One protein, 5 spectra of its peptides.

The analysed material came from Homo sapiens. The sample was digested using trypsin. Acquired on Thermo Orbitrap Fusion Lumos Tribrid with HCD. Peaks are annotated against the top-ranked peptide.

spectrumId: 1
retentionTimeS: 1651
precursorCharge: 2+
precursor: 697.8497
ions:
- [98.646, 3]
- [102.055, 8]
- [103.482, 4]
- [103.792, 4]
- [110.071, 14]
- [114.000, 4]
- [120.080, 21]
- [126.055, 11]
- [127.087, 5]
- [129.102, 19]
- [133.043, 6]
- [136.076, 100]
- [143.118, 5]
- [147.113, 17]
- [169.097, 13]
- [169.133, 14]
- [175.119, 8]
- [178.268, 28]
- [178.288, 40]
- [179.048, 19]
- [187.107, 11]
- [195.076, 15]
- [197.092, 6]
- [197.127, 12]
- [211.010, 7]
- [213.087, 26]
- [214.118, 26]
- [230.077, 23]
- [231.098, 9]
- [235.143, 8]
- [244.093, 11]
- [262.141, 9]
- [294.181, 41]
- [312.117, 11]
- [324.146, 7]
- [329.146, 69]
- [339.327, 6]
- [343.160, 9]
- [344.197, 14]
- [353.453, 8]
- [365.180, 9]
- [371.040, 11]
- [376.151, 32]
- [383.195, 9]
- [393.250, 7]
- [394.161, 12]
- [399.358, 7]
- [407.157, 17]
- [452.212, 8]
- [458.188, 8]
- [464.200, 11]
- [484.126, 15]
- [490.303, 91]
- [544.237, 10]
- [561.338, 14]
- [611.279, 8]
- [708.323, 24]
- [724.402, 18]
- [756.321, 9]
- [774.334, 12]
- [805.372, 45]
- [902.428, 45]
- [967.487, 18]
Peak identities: {"147.113": "y1 +K", "294.181": "y2 +F", "393.250": "y3 +V", "490.303": "y4 +P", "561.338": "y5 +A", "724.402": "y6 +Y", "967.487": "y8 +NE", "214.118": "b2 +VN", "329.146": "b3 +D", "129.102": "y1-H2O", "197.092": "b2-NH3", "312.117": "b3-NH3", "343.160": "internal VNE", "344.197": "internal PVF", "407.157": "internal NEY", "458.188": "internal DVNE", "102.055": "Imm-E", "120.080": "Imm-F", "136.076": "Imm-Y"}
Proposed peptide: VNDVNEYAPVFK
Chance of being right: 99%

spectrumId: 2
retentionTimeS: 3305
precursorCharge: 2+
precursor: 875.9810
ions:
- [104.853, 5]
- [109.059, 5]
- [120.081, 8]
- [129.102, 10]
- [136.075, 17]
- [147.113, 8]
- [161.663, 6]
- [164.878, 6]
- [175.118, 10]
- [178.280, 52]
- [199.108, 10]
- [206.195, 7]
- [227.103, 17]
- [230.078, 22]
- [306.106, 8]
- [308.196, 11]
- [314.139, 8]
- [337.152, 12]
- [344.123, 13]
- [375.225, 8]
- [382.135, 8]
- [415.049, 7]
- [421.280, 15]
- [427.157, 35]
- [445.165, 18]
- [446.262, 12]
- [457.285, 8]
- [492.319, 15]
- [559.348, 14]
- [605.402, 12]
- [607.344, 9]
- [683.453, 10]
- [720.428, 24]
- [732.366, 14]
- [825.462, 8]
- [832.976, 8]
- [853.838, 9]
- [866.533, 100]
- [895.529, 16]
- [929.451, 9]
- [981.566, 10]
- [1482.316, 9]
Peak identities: {"147.113": "y1 +K", "375.225": "y3 +LD", "446.262": "y4 +A", "559.348": "y5 +I", "866.533": "y8 +PPL", "981.566": "y9 +D", "230.078": "b2 +ND", "344.123": "b3 +N", "445.165": "b4 +T", "129.102": "y1-H2O", "427.157": "b4-H2O", "308.196": "internal PPL", "421.280": "internal PPLI", "492.319": "internal PPLIA", "605.402": "internal PPLIAL"}
Proposed peptide: NDNTVLLDPPLIALDK
Chance of being right: 99%

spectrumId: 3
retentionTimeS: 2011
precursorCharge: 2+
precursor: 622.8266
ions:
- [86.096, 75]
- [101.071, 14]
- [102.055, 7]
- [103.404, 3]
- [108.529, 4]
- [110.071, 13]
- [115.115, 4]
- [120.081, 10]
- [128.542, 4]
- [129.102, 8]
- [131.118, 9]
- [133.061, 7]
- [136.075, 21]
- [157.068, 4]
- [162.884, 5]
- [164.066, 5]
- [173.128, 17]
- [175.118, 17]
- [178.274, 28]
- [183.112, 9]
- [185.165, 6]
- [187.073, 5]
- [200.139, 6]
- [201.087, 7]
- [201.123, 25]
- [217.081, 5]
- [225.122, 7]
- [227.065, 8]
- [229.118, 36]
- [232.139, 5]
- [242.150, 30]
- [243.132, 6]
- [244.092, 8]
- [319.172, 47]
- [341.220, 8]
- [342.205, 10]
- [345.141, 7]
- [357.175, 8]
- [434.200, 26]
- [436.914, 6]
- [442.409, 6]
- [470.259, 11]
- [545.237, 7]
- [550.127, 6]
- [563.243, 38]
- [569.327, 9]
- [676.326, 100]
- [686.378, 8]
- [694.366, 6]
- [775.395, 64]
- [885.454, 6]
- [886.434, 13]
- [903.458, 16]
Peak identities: {"175.118": "y1 +R", "232.139": "y2 +G", "319.172": "y3 +S", "434.200": "y4 +D", "563.243": "y5 +E", "676.326": "y6 +L", "775.395": "y7 +V", "903.458": "y8 +Q", "229.118": "b2 +LD", "342.205": "b3 +L", "470.259": "b4 +Q", "569.327": "b5 +V", "545.237": "y5-H2O", "885.454": "y8-H2O", "886.434": "y8-NH3", "201.123": "a2", "225.122": "internal LE-H2O", "242.150": "internal LQ", "243.132": "internal LE", "341.220": "internal LQV", "357.175": "internal DLQ", "86.096": "Imm-L/I", "101.071": "Imm-Q", "102.055": "Imm-E"}
Proposed peptide: LDLQVLEDSGR
Chance of being right: 99%

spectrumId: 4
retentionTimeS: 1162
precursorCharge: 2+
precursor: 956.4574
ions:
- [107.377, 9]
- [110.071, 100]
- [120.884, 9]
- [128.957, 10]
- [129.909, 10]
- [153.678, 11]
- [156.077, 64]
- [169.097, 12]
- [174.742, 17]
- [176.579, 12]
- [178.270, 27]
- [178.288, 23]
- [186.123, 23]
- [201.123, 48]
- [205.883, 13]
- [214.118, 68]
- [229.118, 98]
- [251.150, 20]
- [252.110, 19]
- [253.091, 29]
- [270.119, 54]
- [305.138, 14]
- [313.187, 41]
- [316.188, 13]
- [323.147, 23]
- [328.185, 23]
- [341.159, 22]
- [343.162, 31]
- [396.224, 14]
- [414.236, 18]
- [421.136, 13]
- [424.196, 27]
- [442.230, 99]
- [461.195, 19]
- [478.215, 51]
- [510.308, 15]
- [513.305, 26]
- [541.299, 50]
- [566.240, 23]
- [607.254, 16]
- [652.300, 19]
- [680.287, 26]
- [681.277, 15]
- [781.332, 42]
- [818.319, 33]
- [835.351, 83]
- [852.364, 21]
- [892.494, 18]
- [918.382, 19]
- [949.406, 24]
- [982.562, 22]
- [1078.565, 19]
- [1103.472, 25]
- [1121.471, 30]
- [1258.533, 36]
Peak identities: {"156.077": "y1 +H", "270.119": "y2 +N", "341.159": "y3 +A", "478.215": "y4 +H", "607.254": "y5 +E", "835.351": "y7 +PM", "949.406": "y8 +N", "1121.471": "y10 +TA", "1258.533": "y11 +H", "229.118": "b2 +VE", "328.185": "b3 +V", "442.230": "b4 +N", "541.299": "b5 +V", "892.494": "b8 +IHT", "252.110": "y2-H2O", "253.091": "y2-NH3", "323.147": "y3-H2O", "461.195": "y4-NH3", "818.319": "y7-NH3", "1103.472": "y10-H2O", "201.123": "a2", "414.236": "a4", "513.305": "a5", "186.123": "internal VN-CO", "214.118": "internal VN", "251.150": "internal IH", "313.187": "internal VNV", "343.162": "internal EVN", "424.196": "internal HTAN", "566.240": "internal PMEHA", "110.071": "Imm-H"}
Proposed peptide: VEVNVIHTANPMEHANH
Chance of being right: 99%

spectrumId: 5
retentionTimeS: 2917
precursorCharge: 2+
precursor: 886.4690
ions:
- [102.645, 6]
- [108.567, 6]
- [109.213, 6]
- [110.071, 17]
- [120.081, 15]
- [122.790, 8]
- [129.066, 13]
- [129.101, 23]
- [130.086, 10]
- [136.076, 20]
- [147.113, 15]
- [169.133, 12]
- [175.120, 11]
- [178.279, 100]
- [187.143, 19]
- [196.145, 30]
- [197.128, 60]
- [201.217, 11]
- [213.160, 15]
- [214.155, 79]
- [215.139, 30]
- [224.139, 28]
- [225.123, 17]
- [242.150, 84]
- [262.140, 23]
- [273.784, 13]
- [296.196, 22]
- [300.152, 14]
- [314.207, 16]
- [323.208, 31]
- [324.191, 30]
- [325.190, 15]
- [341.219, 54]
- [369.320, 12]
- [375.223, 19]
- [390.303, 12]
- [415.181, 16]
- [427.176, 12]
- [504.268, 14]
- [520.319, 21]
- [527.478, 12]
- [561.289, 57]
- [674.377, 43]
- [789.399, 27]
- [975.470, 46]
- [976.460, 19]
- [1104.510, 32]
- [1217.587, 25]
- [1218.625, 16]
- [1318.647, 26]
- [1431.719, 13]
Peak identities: {"147.113": "y1 +K", "262.140": "y2 +D", "375.223": "y3 +L", "504.268": "y4 +E", "561.289": "y5 +G", "674.377": "y6 +L", "789.399": "y7 +D", "975.470": "y9 +GE", "1104.510": "y10 +E", "1217.587": "y11 +L", "1318.647": "y12 +T", "1431.719": "y13 +L", "242.150": "b2 +QL", "341.219": "b3 +V", "129.101": "y1-H2O", "130.086": "y1-NH3", "224.139": "b2-H2O", "225.123": "b2-NH3", "323.208": "b3-H2O", "324.191": "b3-NH3", "214.155": "a2", "187.143": "internal LT-CO", "197.128": "internal LT-H2O", "213.160": "internal LV", "215.139": "internal LT", "296.196": "internal VLT-H2O", "314.207": "internal VLT", "415.181": "internal GEDL"}
Proposed peptide: QLVLTLEGEDLGELDK
Chance of being right: 99%

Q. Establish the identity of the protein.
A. Calsyntenin-1 (CLSTN1, O94985).

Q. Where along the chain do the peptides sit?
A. NDNTVLLDPPLIALDK (49-64), VNDVNEYAPVFK (154-165), LDLQVLEDSGR (565-575), QLVLTLEGEDLGELDK (585-600), VEVNVIHTANPMEHANH (808-824).

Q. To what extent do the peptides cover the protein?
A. In residues: 72 of 981, or 7%.